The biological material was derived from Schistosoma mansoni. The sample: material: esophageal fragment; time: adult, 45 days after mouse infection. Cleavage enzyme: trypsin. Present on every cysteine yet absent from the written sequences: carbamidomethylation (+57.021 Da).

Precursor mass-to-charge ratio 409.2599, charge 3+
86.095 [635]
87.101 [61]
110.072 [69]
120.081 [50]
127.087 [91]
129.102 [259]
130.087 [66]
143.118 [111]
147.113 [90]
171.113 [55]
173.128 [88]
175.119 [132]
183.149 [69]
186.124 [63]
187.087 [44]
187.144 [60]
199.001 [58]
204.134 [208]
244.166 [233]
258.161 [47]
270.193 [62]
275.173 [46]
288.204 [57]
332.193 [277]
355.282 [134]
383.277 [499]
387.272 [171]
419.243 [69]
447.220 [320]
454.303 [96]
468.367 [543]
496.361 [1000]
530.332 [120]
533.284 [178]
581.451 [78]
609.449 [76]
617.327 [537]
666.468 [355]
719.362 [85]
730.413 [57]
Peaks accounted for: 86.095 is imm L/I | 127.087 is b2-17(2+) | 129.102 is y1-18 | 130.087 is y1-17 | 143.118 is internal LG-28 | 147.113 is y1 | 171.113 is internal LG | 186.124 is y2-18 | 204.134 is y2 | 270.193 is b2 | 275.173 is y3 | 332.193 is y4 | 355.282 is a3 | 383.277 is b3 | 447.220 is y5 | 468.367 is a4 | 496.361 is b4 | 581.451 is a5 | 609.449 is b5 | 617.327 is y7 | 666.468 is b6 | 730.413 is y8
Likeliest peptide: RILILGLDGAGK
P(correct): 0.99
Next best: n/a
Mods: none | Chemical formula: C55H100N16O15 | Calculated mass: 1224.7554 Da | Bonds covered: 10 of 11 | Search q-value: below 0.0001 | Residues whose order the peaks leave open: R1-I2